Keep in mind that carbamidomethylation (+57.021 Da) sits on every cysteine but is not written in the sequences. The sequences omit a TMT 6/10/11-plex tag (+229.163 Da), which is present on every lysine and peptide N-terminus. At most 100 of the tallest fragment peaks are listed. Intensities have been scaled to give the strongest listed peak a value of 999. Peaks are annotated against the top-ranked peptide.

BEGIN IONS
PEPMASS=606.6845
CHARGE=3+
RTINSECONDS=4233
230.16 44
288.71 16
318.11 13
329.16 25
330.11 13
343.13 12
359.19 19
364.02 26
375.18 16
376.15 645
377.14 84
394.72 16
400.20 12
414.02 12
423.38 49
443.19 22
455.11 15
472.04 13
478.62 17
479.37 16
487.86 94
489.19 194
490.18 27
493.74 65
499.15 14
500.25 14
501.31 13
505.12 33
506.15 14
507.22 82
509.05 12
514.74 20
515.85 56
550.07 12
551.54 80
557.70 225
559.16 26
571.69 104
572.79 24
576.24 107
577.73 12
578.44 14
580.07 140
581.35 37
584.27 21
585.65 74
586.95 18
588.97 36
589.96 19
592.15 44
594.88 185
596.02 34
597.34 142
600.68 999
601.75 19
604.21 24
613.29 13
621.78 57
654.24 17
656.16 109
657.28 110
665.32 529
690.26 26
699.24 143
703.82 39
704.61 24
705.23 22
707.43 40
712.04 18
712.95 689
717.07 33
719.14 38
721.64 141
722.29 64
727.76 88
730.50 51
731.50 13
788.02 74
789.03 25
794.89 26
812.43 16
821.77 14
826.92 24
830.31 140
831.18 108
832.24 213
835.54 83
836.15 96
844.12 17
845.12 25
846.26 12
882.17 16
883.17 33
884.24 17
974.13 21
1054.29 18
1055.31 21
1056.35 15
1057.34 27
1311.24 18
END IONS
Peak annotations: parent-H2O^3 at 600.68 | b10-H2O^2 at 712.95 | y1 at 376.15 | y5 at 832.24 | b4-H2O at 699.24 | b5 at 830.31 | y1 isotope at 377.14 | y7^2 at 551.54 | b6^2 at 493.74 | y10^2 at 730.50 | y4 at 719.14 | b3 at 588.97 | y2 at 505.12 | b4 at 717.07 | y3 at 604.21 | y2 isotope at 506.15
ID: EETQLRLDVEK (confidence 0.99)
Elemental formula: C73[13C]8H138N18[15N]2O26
Calculated monoisotopic mass: 1817.0300 Da
Error: +0.9 ppm
Intensity explained: 44%
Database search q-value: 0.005
Protein's organism: Mus musculus
Order taken from the database: E2-T3

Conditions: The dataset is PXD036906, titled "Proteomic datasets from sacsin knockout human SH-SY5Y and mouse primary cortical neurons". Biological source: Mus musculus. Protease used: trypsin. Acquired with CID fragmentation. Low-resolution MS/MS; allow 0.5 m/z on fragment masses.